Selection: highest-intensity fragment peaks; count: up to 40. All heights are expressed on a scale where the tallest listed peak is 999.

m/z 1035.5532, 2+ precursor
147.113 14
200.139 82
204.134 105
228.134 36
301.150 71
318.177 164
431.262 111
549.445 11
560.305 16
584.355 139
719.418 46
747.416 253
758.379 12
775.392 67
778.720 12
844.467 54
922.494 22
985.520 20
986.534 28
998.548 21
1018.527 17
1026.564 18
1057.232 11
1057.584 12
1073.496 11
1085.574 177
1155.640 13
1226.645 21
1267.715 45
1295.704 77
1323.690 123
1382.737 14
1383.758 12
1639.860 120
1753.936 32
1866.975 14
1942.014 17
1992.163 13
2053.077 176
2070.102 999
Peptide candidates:
1. NISLRYPPGSPISQELNGK, probability 99%
Mods: none | Error: +0.6 ppm | Share of listed intensity explained: 88% | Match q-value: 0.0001 | From protein: Uncharacterized protein (NVIE_001500, A0A060HFG1) | Residues: 49-67 | Protein's organism: Nitrososphaera viennensis | Measured neutral mass: 2069.092 Da
Peak identities:
  147.113 y1
  204.134 y2
  318.177 y3
  431.262 y4
  560.305 y5
  775.392 y7
  985.520 y9
  1226.645 y12
  1323.690 y13
  228.134 b2
  584.355 b5
  747.416 b6
  844.467 b7
  998.548 b9
  1085.574 b10
  1295.704 b12
  1382.737 b13
  1639.860 b15
  1866.975 b17
  301.150 y3-NH3
  758.379 y7-NH3
  200.139 a2
  719.418 a6
  1057.584 a10
  1267.715 a12
  2070.102 p

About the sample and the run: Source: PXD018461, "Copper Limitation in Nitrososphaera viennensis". The sample was sourced from Nitrososphaera viennensis EN76. Recorded for this sample: strain: EN76; material: cells; treatment: copper limitation (TETA chelator); time: 13 days; extract: TRIzol protein extract. The protease used was trypsin. Data acquired on Q Exactive Plus. Charge deconvolution was applied to those fragments whose charge was readable.